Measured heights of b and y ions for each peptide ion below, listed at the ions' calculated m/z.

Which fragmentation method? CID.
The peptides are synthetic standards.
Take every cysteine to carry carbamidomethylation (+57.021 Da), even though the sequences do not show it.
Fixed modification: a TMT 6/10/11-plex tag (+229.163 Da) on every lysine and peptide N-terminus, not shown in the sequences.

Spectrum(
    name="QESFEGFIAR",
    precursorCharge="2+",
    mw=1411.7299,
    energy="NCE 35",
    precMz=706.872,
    peak_list=[(246.156,3,"y(2)"),(358.229,30,"b(1)"),(359.240,5,"y(3)"),(487.271,52,"b(2)"),(506.309,2,"y(4)"),(528.261,3,"y(9)++"),(563.330,100,"y(5)"),(574.303,18,"b(3)"),(692.373,14,"y(6)")]
)

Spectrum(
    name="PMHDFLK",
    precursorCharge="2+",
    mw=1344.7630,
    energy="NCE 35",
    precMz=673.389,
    peak_list=[(327.223,1,"b(1)"),(376.276,65,"y(1)"),(444.761,2,"y(5)++"),(458.263,26,"b(2)"),(489.360,14,"y(2)"),(510.281,1,"y(6)++"),(595.322,43,"b(3)"),(636.428,100,"y(3)"),(710.349,92,"b(4)"),(751.455,32,"y(4)"),(857.418,14,"b(5)"),(888.514,26,"y(5)"),(970.502,24,"b(6)"),(1019.555,7,"y(6)")]
)

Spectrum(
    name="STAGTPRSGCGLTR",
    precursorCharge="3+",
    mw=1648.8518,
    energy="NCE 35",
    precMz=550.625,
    peak_list=[(175.119,14,"y(1)"),(276.167,3,"y(2)"),(317.202,9,"b(1)"),(418.250,11,"b(2)"),(446.272,17,"y(4)"),(450.759,20,"b(7)++"),(489.287,29,"b(3)"),(494.275,54,"b(8)++"),(502.259,26,"y(9)++"),(522.785,9,"b(9)++"),(546.308,3,"b(4)"),(581.293,6,"y(11)++"),(602.801,6,"b(10)++"),(606.303,9,"y(5)"),(616.812,14,"y(12)++"),(631.311,51,"b(11)++"),(647.356,49,"b(5)"),(663.324,23,"y(6)"),(667.336,26,"y(13)++"),(687.854,86,"b(12)++"),(738.377,100,"b(13)++"),(744.409,3,"b(6)"),(750.356,54,"y(7)"),(987.542,9,"b(8)")]
)

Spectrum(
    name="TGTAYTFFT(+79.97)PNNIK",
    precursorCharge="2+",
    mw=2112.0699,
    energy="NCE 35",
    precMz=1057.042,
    peak_list=[(331.218,2,"b(1)"),(376.276,23,"y(1)"),(489.287,8,"b(3)"),(560.324,10,"b(4)"),(603.403,9,"y(3)"),(695.852,4,"y(9)++"),(717.446,4,"y(4)"),(723.387,10,"b(5)"),(777.384,3,"y(10)++"),(814.498,100,"y(5)"),(824.435,11,"b(6)"),(863.426,2,"y(12)++"),(891.937,4,"y(13)++"),(971.504,22,"b(7)"),(995.512,13,"y(6)"),(1118.572,11,"b(8)"),(1142.581,4,"y(7)"),(1289.649,3,"y(8)"),(1299.586,2,"b(9)"),(1390.697,3,"y(9)"),(1510.682,4,"b(11)"),(1553.760,3,"y(10)"),(1624.725,3,"b(12)"),(1737.809,8,"b(13)")]
)

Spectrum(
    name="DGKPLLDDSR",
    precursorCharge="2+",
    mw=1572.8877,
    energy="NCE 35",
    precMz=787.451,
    peak_list=[(262.151,24,"y(2)"),(345.197,25,"b(1)"),(377.178,10,"y(3)"),(599.366,3,"b(7)++"),(605.289,1,"y(5)"),(615.356,100,"y(9)++"),(656.879,2,"b(8)++"),(700.395,3,"b(9)++"),(759.477,9,"b(3)"),(815.426,8,"y(7)"),(969.613,6,"b(5)"),(1082.697,2,"b(6)"),(1172.684,1,"y(8)"),(1197.724,15,"b(7)"),(1229.705,34,"y(9)"),(1312.751,32,"b(8)"),(1399.783,2,"b(9)")]
)

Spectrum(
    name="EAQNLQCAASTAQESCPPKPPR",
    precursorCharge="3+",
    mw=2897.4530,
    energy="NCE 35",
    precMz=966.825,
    peak_list=[(359.213,14,"b(1)"),(369.224,30,"y(3)"),(412.271,7,"y(5)++"),(430.250,10,"b(2)"),(460.798,38,"y(6)++"),(540.813,11,"y(7)++"),(558.308,22,"b(3)"),(584.329,30,"y(8)++"),(648.850,10,"y(9)++"),(672.351,33,"b(4)"),(712.880,10,"y(10)++"),(726.482,5,"y(4)"),(748.398,11,"y(11)++"),(785.435,48,"b(5)"),(798.922,7,"y(12)++"),(823.535,16,"y(5)"),(842.438,22,"y(13)++"),(877.956,18,"y(14)++"),(913.494,74,"b(6)"),(920.588,95,"y(6)"),(993.490,15,"y(16)++"),(1057.520,16,"y(17)++"),(1073.525,18,"b(7)"),(1080.619,16,"y(7)"),(1114.062,10,"y(18)++"),(1144.562,15,"b(8)"),(1167.651,27,"y(8)"),(1171.083,8,"y(19)++"),(1215.599,27,"b(9)"),(1235.112,5,"y(20)++"),(1265.625,100,"b(19)++"),(1296.693,16,"y(9)"),(1302.631,16,"b(10)"),(1362.678,23,"b(21)++"),(1403.679,8,"b(11)"),(1424.752,11,"y(10)"),(1474.716,8,"b(12)"),(1495.789,7,"y(11)"),(1596.837,7,"y(12)"),(1602.774,3,"b(13)"),(1683.869,8,"y(13)"),(1731.817,5,"b(14)"),(1754.906,3,"y(14)"),(1818.849,3,"b(15)"),(1978.880,5,"b(16)")]
)

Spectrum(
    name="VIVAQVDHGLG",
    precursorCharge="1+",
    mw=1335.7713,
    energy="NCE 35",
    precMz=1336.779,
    peak_list=[(442.323,9,"b(2)"),(541.391,16,"b(3)"),(597.299,1,"y(6)"),(612.428,16,"b(4)"),(725.358,2,"y(7)"),(740.487,36,"b(5)"),(796.395,8,"y(8)"),(839.555,34,"b(6)"),(895.463,7,"y(9)"),(954.582,100,"b(7)"),(1008.547,11,"y(10)"),(1091.641,46,"b(8)"),(1148.662,37,"b(9)"),(1261.747,58,"b(10)")]
)

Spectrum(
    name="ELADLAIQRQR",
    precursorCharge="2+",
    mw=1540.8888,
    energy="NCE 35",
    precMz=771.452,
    peak_list=[(303.178,2,"y(2)"),(359.213,7,"b(1)"),(442.775,8,"y(7)++"),(472.297,5,"b(2)"),(543.334,5,"b(3)"),(587.337,2,"y(4)"),(592.349,13,"y(10)++"),(620.367,4,"b(9)++"),(658.361,100,"b(4)"),(684.396,10,"b(10)++"),(700.421,2,"y(5)"),(842.482,8,"b(6)"),(884.542,68,"y(7)"),(955.566,4,"b(7)"),(999.569,3,"y(8)"),(1070.607,1,"y(9)"),(1083.625,2,"b(8)"),(1183.691,2,"y(10)"),(1239.726,3,"b(9)"),(1367.784,5,"b(10)")]
)

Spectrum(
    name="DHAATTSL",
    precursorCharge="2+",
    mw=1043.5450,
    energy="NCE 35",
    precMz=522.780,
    peak_list=[(219.134,16,"y(2)"),(312.669,39,"b(4)++"),(320.182,16,"y(3)"),(345.197,5,"b(1)"),(363.193,58,"b(5)++"),(413.716,63,"b(6)++"),(421.229,29,"y(4)"),(457.232,100,"b(7)++"),(482.256,34,"b(2)"),(492.266,29,"y(5)"),(553.293,26,"b(3)"),(563.304,5,"y(6)"),(624.330,68,"b(4)"),(725.378,58,"b(5)"),(826.426,18,"b(6)")]
)

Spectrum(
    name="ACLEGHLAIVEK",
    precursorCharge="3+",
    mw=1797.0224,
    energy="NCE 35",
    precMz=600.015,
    peak_list=[(451.300,2,"y(6)++"),(505.768,100,"b(7)++"),(519.829,1,"y(7)++"),(541.287,41,"b(8)++"),(548.340,2,"y(8)++"),(574.322,2,"b(3)"),(597.829,4,"b(9)++"),(604.387,47,"y(3)"),(647.363,14,"b(10)++"),(703.365,13,"b(4)"),(711.884,15,"b(11)++"),(717.471,39,"y(4)"),(760.386,15,"b(5)"),(788.508,39,"y(5)"),(897.445,7,"b(6)"),(901.592,8,"y(6)")]
)

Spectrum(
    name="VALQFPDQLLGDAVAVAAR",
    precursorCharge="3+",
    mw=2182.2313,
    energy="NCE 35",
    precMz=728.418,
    peak_list=[(246.156,13,"y(2)"),(317.193,35,"y(3)"),(329.239,4,"b(1)"),(386.719,3,"y(8)++"),(400.276,9,"b(2)"),(415.230,3,"y(9)++"),(416.262,59,"y(4)"),(471.772,4,"y(10)++"),(487.299,47,"y(5)"),(513.360,19,"b(3)"),(528.314,16,"y(11)++"),(586.367,40,"y(6)"),(592.343,9,"y(12)++"),(641.418,38,"b(4)"),(649.857,12,"y(13)++"),(657.404,31,"y(7)"),(698.383,69,"y(14)++"),(772.431,29,"y(8)"),(788.487,40,"b(5)"),(829.453,100,"y(9)"),(835.947,3,"y(16)++"),(885.540,29,"b(6)"),(892.489,3,"y(17)++"),(928.007,9,"y(18)++"),(942.537,29,"y(10)"),(1000.567,4,"b(7)"),(1055.621,4,"y(11)"),(1128.625,7,"b(8)"),(1241.709,6,"b(9)"),(1298.706,10,"y(13)")]
)

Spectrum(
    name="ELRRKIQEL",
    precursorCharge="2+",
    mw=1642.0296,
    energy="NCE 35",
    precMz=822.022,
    peak_list=[(359.213,4,"b(1)"),(472.297,2,"b(2)"),(571.382,3,"b(5)++"),(586.377,17,"y(7)++"),(627.924,4,"b(6)++"),(628.398,7,"b(3)"),(642.919,66,"y(8)++"),(691.953,20,"b(7)++"),(756.475,100,"b(8)++"),(784.499,4,"b(4)"),(859.545,7,"y(5)"),(1015.646,6,"y(6)"),(1284.831,2,"y(8)")]
)

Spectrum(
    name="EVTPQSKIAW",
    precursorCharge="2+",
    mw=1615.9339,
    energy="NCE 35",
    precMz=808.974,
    peak_list=[(359.213,23,"b(1)"),(458.281,21,"b(2)"),(529.813,2,"y(7)++"),(559.329,32,"b(3)"),(614.869,45,"b(7)++"),(671.411,66,"b(8)++"),(706.929,100,"b(9)++"),(746.476,4,"y(4)"),(784.440,6,"b(5)"),(833.508,7,"y(5)"),(871.472,3,"b(6)"),(961.567,2,"y(6)"),(1058.620,54,"y(7)"),(1159.667,20,"y(8)"),(1258.736,15,"y(9)")]
)

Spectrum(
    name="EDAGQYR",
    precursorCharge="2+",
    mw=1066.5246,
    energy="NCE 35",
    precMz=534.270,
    peak_list=[(175.119,6,"y(1)"),(338.182,3,"y(2)"),(359.213,9,"b(1)"),(466.241,1,"y(3)"),(474.240,93,"b(2)"),(523.262,3,"y(4)"),(545.277,8,"b(3)"),(594.299,100,"y(5)"),(602.298,9,"b(4)"),(709.326,12,"y(6)"),(730.357,37,"b(5)"),(893.420,14,"b(6)")]
)